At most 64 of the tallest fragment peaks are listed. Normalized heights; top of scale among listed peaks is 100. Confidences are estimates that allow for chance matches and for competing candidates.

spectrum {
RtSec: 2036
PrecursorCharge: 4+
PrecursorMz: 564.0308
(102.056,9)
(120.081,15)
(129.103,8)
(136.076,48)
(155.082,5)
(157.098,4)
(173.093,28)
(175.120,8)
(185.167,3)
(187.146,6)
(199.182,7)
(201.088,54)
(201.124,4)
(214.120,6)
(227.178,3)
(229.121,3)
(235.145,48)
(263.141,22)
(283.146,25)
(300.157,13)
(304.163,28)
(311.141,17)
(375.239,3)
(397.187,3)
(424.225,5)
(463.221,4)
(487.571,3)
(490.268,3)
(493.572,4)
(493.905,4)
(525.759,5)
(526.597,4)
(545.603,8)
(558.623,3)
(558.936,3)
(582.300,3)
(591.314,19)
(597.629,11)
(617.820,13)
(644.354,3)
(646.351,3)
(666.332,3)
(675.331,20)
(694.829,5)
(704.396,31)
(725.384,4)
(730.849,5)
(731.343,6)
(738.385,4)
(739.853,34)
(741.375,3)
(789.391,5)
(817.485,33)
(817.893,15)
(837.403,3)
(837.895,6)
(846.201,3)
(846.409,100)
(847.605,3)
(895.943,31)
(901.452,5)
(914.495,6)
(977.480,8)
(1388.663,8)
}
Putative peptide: AEVYVGGVEDALKEMSRDER (secure, 99%)
Modifications: none
Molecular formula: C94H153N27O35S
Intensity explained: 72%
Bonds covered: 14 of 19
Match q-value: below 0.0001
Source protein: Uncharacterized protein (C3Y92_02595, A0A4P6HHE6)
Position in protein: 160-179
Neutral mass: 2252.094 Da
Marked peaks: 175.120 y1 +R; 304.163 y2 +E; 397.187 y6^2+; 525.759 y8^2+ +KE; 582.300 y9^2+ +L; 617.820 y10^2+ +A; 675.331 y11^2+ +D; 739.853 y12^2+ +E; 493.572 y12^3+; 789.391 y13^2+ +V; 526.597 y13^3+; 817.893 y14^2+ +G; 545.603 y14^3+; 846.409 y15^2+ +G; 895.943 y16^2+ +V; 597.629 y16^3+; 977.480 y17^2+ +Y; 201.088 b2 +AE; 300.157 b3 +V; 463.221 b4 +Y; 666.332 y11-H2O^2+; 730.849 y12-H2O^2+; 731.343 y12-NH3^2+; 837.403 y15-H2O^2+; 837.895 y15-NH3^2+; 173.093 a2; 129.103 VG-CO internal; 157.098 VG internal; 201.124 EV-CO internal; 214.120 VGG internal; 229.121 EV internal; 235.145 VY-CO internal; 263.141 VY internal; 102.056 imm. E; 136.076 imm. Y; 493.905 y12^3+ iso1

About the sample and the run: Experimental condition: material: cells; genotype: wild type; treatment: electron donor: methanol; dose: 20 mM; medium: sulfate basal medium with cobalt and vitamin B12; time: mid-exponential phase. Digested with trypsin. Recorded with HCD fragmentation (instrument: Orbitrap Exploris 480).